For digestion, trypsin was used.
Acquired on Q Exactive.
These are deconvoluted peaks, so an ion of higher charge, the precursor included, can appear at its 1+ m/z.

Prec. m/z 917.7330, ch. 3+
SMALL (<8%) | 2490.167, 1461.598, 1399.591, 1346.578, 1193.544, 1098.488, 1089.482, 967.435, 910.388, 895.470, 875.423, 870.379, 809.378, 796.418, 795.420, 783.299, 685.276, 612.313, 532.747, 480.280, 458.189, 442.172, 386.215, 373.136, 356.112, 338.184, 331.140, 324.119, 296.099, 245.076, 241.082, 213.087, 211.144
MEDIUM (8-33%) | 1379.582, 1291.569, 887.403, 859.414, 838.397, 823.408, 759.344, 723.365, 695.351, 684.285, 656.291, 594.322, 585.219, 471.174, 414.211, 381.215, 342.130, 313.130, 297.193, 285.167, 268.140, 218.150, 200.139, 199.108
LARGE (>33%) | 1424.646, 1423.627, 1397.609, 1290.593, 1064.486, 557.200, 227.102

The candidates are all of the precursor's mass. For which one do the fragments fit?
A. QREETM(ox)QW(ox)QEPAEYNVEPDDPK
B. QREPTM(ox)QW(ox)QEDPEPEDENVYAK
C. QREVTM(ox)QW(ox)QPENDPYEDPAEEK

Answer B: QREPTM(ox)QW(ox)QEDPEPEDENVYAK.

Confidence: high, 90%
Ion assignments: {"1064.486": "y9", "227.102": "internal EP", "1397.609": "b11-CH4SO", "1290.593": "y11", "887.403": "b7", "199.108": "internal PT", "381.215": "y3", "342.130": "internal EDP", "759.344": "b6", "414.211": "b3", "218.150": "y2", "585.219": "internal PEDEN", "684.285": "internal PEDENV", "594.322": "y5", "471.174": "internal EDPE", "838.397": "y7", "285.167": "b2", "268.140": "b2-NH3", "823.408": "b7-CH4SO", "723.365": "y6", "695.351": "b6-CH4SO", "200.139": "y2-H2O", "870.379": "b7-NH3", "612.313": "b5", "245.076": "internal ED", "324.119": "internal EDP-H2O", "480.280": "y4", "213.087": "internal DP", "967.435": "y8", "532.747": "y9++", "458.189": "internal DENV", "331.140": "internal QW(ox)", "373.136": "internal QED", "1089.482": "b8", "386.215": "a3", "1193.544": "y10", "1461.598": "b11", "1346.578": "b10"}